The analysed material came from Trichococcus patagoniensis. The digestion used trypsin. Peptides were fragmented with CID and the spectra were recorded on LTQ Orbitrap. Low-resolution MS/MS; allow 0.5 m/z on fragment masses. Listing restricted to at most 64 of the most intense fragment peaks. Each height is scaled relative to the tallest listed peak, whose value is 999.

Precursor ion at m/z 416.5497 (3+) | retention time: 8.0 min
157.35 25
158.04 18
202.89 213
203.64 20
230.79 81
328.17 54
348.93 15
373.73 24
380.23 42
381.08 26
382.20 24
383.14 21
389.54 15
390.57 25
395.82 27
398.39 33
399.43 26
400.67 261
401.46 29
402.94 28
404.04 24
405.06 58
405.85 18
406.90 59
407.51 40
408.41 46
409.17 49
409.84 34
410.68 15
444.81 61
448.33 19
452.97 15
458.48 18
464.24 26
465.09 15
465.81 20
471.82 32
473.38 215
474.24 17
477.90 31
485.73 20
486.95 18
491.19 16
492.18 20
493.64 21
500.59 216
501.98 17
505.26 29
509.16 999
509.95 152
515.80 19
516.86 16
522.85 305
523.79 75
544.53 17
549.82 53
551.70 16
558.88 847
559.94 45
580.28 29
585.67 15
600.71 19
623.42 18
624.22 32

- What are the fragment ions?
  a_2 = 202.89; b_2 = 230.79; y_9-17^2+ or y_9-18^2+ = 500.59; y_9^2+ = 509.16; y_10^2+ = 558.88

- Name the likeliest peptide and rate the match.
  MVEEAQKTPSK (98%)

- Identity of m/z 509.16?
  Peak m/z 509.16 -> y_9^2+: the last 9 residues (EEAQKTPSK), charge 2+.

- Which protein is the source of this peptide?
  Cd2+/Zn2+-exporting ATPase (C8U37_105125, A0A2T5IN32), residues 216 to 226.

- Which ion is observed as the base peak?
  m/z 509.16: y_9^2+, the last 9 residues (EEAQKTPSK), charge 2+.